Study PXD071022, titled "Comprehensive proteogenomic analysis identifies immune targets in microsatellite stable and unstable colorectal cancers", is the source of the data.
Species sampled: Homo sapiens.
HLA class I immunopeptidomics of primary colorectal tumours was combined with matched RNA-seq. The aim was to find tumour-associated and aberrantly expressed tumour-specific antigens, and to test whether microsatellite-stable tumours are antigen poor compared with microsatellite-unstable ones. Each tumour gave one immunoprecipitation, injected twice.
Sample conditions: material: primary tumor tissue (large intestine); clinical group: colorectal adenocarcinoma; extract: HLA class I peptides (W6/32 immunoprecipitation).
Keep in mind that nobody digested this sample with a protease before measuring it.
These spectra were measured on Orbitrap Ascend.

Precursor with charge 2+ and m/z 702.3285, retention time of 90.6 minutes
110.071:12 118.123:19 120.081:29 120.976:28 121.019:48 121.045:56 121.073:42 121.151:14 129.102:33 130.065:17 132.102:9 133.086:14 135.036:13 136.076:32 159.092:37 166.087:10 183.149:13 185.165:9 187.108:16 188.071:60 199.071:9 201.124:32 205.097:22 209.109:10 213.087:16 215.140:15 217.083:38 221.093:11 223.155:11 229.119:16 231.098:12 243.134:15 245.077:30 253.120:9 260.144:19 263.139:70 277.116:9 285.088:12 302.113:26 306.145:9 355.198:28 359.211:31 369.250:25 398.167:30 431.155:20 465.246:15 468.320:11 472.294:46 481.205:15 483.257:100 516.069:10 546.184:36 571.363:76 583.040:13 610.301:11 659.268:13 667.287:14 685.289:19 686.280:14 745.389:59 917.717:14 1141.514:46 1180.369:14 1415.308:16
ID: DEWDIPEKQPF (confidence 99%)
Molecular formula: C65H90N14O21 | Matched intensity: 33% | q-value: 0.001 | Protein match: Eukaryotic translation initiation factor 3 subunit B (EIF3B, P55884) | Residues: 277-287 | Precursor neutral mass: 1402.642 Da | Order not fixed by the main ion series: D1-E2, P6-Q9
Peaks accounted for: y1 at 166.087; y2 at 263.139; y6 at 745.389; b2 at 245.077; b3 at 431.155; b4 at 546.184; b5 at 659.268; b9 at 1141.514; a2 at 217.083; internal PEK at 355.198; internal PEKQ at 483.257; imm F at 120.081; imm W at 159.092